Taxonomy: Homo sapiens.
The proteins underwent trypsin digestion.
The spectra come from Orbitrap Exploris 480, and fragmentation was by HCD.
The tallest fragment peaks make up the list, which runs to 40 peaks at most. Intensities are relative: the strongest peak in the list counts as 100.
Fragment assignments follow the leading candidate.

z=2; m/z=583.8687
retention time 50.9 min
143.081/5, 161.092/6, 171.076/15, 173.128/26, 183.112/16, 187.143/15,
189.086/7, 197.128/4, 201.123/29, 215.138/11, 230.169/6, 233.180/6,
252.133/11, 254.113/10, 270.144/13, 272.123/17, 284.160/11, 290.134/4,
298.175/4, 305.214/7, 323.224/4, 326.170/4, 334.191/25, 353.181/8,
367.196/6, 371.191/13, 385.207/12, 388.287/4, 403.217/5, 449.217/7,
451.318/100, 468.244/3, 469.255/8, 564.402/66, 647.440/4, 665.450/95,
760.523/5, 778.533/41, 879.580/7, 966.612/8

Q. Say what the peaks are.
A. 451.32 y1+, 564.40 y2+, 665.45 y3+, 778.53 y4+, 879.58 y5+, 966.61 y6+, 201.12 b2+, 647.44 y3-H2O+, 760.52 y4-H2O+, 183.11 b2-H2O+, 270.14 b3-H2O+, 371.19 b4-H2O+, 173.13 a2+, 161.09 int. TS-CO, 171.08 int. TS-H2O, 187.14 int. TL-CO, 189.09 int. TS, 197.13 int. TL-H2O, 215.14 int. TL, 272.12 int. TST-H2O, 290.13 int. TST, 403.22 int. TSTL, 305.21 intact tag

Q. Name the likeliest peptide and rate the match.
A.
#1 VTSTLTIK(tmtpro) [99%]

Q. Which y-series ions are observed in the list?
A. y1, y2, y3, y4, y5 and y6.

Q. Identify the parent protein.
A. Immunoglobulin heavy constant mu (IGHM, P01871), residues 178 to 185; the same sequence is also encoded elsewhere (other genes: 1).